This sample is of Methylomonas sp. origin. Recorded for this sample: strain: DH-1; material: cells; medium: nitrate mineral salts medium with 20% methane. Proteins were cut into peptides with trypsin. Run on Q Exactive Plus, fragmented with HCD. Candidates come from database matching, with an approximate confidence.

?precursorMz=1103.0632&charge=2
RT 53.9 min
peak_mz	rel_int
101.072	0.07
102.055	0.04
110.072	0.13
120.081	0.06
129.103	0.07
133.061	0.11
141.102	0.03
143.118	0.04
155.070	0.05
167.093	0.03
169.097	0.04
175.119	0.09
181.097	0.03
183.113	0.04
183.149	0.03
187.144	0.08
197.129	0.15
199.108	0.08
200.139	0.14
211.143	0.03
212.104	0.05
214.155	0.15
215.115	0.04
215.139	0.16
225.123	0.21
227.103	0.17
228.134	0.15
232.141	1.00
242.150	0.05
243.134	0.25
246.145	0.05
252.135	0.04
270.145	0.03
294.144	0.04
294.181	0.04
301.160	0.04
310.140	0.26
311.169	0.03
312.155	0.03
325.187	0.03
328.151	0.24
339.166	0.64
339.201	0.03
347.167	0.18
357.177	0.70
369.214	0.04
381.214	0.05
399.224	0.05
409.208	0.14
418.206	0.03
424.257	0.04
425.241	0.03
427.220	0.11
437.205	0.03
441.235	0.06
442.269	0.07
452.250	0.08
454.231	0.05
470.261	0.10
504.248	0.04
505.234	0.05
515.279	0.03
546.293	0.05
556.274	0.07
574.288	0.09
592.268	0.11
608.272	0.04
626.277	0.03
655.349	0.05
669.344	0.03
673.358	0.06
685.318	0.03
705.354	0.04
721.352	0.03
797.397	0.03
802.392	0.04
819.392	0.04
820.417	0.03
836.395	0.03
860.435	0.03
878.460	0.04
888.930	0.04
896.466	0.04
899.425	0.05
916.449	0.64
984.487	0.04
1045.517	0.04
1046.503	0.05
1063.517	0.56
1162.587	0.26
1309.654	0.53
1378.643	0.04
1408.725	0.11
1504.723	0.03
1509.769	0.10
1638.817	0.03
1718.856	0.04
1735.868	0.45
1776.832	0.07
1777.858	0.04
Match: ELNLPETVFVFPNLSSAN[Deamidated]GR
Estimated probability: 99%
PTMs: deamidation on N18; Elemental formula: C99H153N25O32; Calculated monoisotopic mass: 2204.1113 Da; Intensity explained: 75%; Backbone bonds with an ion: 18 of 19; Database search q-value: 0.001; Protein: Phenazine biosynthesis protein PhzF (A1356_00395, A0A177P8X2); Stretches of unproven order: E1-L2
Fragment annotation: [(175.119, "y1"), (232.141, "y2"), (347.167, "y3"), (418.206, "y4"), (505.234, "y5"), (592.268, "y6"), (705.354, "y7"), (819.392, "y8"), (916.449, "y9"), (1063.517, "y10"), (1162.587, "y11"), (1309.654, "y12"), (1408.725, "y13"), (1509.769, "y14"), (1638.817, "y15"), (1735.868, "y16"), (243.134, "b2"), (357.177, "b3"), (470.261, "b4"), (797.397, "b7"), (896.466, "b8"), (215.115, "y2-NH3"), (899.425, "y9-NH3"), (225.123, "b2-H2O"), (339.166, "b3-H2O"), (452.250, "b4-H2O"), (878.460, "b8-H2O"), (102.055, "a1"), (215.139, "a2"), (442.269, "a4"), (183.149, "int. LP-CO"), (199.108, "int. PE-CO"), (200.139, "int. LN-CO"), (211.143, "int. LP"), (212.104, "int. PN"), (227.103, "int. PE"), (228.134, "int. LN"), (310.140, "int. PET-H2O"), (325.187, "int. NLP"), (328.151, "int. PET"), (427.220, "int. PETV"), (441.235, "int. LPET"), (454.231, "int. NLPE"), (574.288, "int. PETVF"), (673.358, "int. PETVFV"), (120.081, "imm. F")]